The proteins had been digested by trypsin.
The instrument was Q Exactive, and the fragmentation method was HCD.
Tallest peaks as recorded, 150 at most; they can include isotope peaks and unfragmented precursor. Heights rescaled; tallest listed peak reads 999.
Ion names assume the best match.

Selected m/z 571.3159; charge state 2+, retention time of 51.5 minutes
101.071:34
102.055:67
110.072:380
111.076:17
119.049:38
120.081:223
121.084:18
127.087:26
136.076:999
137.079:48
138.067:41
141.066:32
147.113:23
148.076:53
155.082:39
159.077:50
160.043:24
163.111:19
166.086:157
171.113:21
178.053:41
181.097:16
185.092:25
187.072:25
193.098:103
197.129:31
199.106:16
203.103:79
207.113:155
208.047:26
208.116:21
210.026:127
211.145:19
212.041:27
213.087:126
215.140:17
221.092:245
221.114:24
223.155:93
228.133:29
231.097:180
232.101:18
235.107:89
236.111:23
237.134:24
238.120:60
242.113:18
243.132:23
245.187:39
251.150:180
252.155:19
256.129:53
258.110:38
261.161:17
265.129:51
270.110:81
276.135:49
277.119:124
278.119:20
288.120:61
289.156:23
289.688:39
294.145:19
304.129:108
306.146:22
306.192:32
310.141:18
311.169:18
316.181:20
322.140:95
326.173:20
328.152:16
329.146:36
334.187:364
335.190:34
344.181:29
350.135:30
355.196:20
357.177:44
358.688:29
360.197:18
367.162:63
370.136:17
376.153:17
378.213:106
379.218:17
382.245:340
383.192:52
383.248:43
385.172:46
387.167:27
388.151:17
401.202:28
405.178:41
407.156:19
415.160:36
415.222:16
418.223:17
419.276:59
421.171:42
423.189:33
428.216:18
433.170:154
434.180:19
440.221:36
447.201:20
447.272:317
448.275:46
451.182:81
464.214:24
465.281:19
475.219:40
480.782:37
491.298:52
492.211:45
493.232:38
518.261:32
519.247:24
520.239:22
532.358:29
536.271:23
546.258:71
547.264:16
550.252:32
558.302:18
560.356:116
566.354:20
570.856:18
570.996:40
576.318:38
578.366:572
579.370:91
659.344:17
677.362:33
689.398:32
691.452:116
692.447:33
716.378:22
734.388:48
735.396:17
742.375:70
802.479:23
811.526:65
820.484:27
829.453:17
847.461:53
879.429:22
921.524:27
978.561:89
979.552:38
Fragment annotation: 102.06 [imm E]; 110.07 [imm H]; 111.08 [imm H M+1]; 136.08 [imm Y]; 137.08 [imm Y M+1]; 141.07 [internal GT-H2O]; 159.08 [internal GT]; 193.10 [a2]; 197.13 [internal PV]; 203.10 [internal TE-CO]; 211.15 [internal IP]; 213.09 [internal TE-H2O]; 215.14 [internal EI-CO]; 221.09 [b2]; 223.16 [internal HI-CO]; 231.10 [internal TE]; 232.10 [internal TE M+1]; 237.13 [internal VH]; 243.13 [internal EI]; 245.19 [y2]; 251.15 [internal HI]; 252.16 [internal HI M+1]; 270.11 [internal GTE-H2O]; 288.12 [internal GTE]; 289.69 [y5++]; 294.15 [a3]; 304.13 [b3-H2O]; 322.14 [b3]; 326.17 [internal TEI-H2O]; 334.19 [internal PVH]; 335.19 [internal PVH M+1]; 344.18 [internal TEI]; 382.25 [y3]; 383.25 [y3 M+1]; 401.20 [internal GTEI]; 423.19 [a4]; 433.17 [b4-H2O]; 440.22 [b8-H2O++]; 447.27 [internal IPVH]; 448.28 [internal IPVH M+1]; 451.18 [b4]; 480.78 [y9-H2O++]; 546.26 [b5-H2O]; 547.26 [b5-H2O M+1]; 578.37 [y5]; 579.37 [y5 M+1]; 691.45 [y6]; 742.38 [b7-H2O]; 802.48 [y7-H2O]; 879.43 [b8-H2O]; 978.56 [y9]
Best match: YGTEIPVHIL
Confidence: very strong
PTMs: none
Formula: C54H84N12O15
Calculated mass: 1140.6179 Da
Matched intensity: 60%
Cleavages seen: 7 of 9
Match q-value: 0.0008
Neutral mass: 1140.617 Da
Cleavage: one end was not made by the enzyme
Stretches of unproven order: P6-V7